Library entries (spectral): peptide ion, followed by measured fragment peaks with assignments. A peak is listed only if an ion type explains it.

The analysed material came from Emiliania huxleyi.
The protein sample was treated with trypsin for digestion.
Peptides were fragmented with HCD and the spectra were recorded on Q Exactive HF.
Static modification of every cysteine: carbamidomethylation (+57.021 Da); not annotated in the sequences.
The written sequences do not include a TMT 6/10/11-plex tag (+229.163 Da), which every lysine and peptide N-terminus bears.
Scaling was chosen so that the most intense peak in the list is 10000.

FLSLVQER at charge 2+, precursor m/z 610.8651
```text
(101.071,258) <imm(Q)>
(112.087,410) <imm(R-NH3)>
(120.081,1725) <imm(F)>
(157.108,276) <y1-H2O>
(158.093,1577) <y1-NH3>
(175.119,4346) <y1>
(230.170,10000) <whole tag>
(287.135,252) <y2-NH3>
(304.162,248) <y2>
(349.244,1204) <a1>
(377.239,2203) <b1>
(415.194,385) <y3-NH3>
(462.328,309) <a2>
(490.323,1367) <b2>
(531.289,293) <y4>
(559.345,938) <b3-H2O>
(577.355,2351) <b3>
(662.444,379) <a4>
(672.430,722) <b4-H2O>
(690.439,1542) <b4>
(731.403,448) <y6>
(789.506,573) <b5>
(844.487,645) <y7>
(917.566,295) <b6>
```
Probability: 99%

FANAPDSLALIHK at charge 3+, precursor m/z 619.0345
```text
(110.072,2556) <imm(H)>
(120.081,1335) <imm(F)>
(141.102,396) <int(AP-CO)>
(157.134,427) <int(LA-CO)>
(169.097,361) <int(AP)>
(173.129,363) <int(SL-CO)>
(185.092,274) <int(PD-CO)>
(185.129,314) <int(LA)>
(201.124,591) <int(SL)>
(213.087,1853) <int(PD)>
(230.170,8633) <whole tag>
(251.151,367) <int(IH)>
(257.171,4377) <y2++>
(282.109,2402) <int(PDS-H2O)>
(300.119,1339) <int(PDS)>
(313.714,418) <y3++>
(349.244,342) <a1>
(359.250,371) <y1-NH3>
(376.276,10000) <y1>
(377.239,751) <b1>
(448.276,859) <b2>
(495.325,386) <y2-H2O>
(513.335,5049) <y2>
(562.319,2654) <b3>
(605.361,1016) <a4>
(626.419,1309) <y3>
(633.356,5762) <b4>
(739.504,334) <y4>
(845.436,997) <b6>
(914.457,1708) <b7-H2O>
(932.468,1691) <b7>
(1045.553,380) <b8>
(1116.588,405) <b9>
```
Probability: 99%